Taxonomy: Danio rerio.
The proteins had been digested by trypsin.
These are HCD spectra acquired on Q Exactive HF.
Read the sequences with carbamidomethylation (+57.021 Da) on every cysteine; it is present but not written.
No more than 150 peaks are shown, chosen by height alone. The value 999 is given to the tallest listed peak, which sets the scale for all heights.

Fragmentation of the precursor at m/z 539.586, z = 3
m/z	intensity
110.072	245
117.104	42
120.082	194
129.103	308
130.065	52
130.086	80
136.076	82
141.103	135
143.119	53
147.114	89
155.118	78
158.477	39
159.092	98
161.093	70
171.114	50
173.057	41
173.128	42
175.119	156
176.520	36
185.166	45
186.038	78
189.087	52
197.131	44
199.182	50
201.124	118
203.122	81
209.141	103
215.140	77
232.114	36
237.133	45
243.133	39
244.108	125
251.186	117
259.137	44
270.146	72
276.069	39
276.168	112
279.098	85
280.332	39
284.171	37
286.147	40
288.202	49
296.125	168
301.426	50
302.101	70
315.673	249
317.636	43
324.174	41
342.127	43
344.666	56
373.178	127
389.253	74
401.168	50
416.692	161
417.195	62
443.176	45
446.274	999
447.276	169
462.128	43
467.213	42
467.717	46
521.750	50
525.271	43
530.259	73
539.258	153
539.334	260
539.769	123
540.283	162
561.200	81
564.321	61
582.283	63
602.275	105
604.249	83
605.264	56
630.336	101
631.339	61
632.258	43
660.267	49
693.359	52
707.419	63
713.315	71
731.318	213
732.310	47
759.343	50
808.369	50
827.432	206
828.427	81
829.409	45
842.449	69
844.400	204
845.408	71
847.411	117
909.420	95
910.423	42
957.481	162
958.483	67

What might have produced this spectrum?
* VCDGEVLLECTGHK - very strong, 99%

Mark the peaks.
y1-H2O	129.103
Imm-H	110.072
y6	731.318
y7	844.400
y8	957.481
y5	602.275
y1	147.114
b5	561.200
y1-NH3	130.086
y7 iso1	845.408
y8 iso1	958.483
y13 2+	759.343
b6	660.267
y2	284.171
a2	232.114

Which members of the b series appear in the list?
b5 and b6.

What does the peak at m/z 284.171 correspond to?
The m/z 284.171 peak is y2, meaning the last 2 residues (HK), charge 1+.

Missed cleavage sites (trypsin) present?
None present.